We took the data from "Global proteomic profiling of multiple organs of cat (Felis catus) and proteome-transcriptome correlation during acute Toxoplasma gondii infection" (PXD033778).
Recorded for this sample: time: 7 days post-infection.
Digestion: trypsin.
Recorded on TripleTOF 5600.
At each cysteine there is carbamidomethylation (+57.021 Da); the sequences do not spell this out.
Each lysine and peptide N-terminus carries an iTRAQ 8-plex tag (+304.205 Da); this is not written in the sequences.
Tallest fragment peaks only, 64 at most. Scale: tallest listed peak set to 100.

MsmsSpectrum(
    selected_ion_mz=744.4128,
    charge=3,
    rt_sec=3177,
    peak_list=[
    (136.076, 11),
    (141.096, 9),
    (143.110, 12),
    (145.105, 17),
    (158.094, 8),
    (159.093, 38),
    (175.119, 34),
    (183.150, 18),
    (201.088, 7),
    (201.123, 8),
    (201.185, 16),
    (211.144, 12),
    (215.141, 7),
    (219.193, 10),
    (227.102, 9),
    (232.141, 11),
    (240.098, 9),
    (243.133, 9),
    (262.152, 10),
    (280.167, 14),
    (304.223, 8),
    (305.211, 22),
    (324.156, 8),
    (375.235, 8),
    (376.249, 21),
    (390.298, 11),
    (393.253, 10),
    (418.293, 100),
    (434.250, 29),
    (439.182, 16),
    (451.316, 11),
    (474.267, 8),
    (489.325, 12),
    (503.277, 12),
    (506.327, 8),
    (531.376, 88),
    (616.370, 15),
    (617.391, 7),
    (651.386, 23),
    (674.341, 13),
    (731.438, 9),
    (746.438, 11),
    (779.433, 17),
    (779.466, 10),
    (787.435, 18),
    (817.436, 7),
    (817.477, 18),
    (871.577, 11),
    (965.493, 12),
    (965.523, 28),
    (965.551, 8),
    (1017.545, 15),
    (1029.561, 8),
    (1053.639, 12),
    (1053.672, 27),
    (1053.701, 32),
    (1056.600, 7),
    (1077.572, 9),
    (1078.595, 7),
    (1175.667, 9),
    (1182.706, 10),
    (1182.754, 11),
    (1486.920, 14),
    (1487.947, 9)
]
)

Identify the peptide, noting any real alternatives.
LLPPEDSPLWQYLLSR
Posterior probability: 0.99

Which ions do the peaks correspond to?
* 136.076 = Y immonium
* 158.094 = y1-NH3
* 159.093 = W immonium
* 175.119 = y1
* 262.152 = y2
* 305.211 = tag ion
* 324.156 = int PPE
* 375.235 = y3
* 390.298 = a1
* 418.293 = b1
* 439.182 = int PPED
* 474.267 = y7-H2O++
* 531.376 = b2
* 651.386 = y5
* 779.433 = y6
* 965.523 = y7
* 1056.600 = b7
* 1078.595 = y8
* 1175.667 = y9
Further peaks fit a co-eluting peptide: ALQEAMEQLEQLELER (3+), giving b3 617.391, b4 746.438, y6 787.435, b5 817.477, y8 1029.561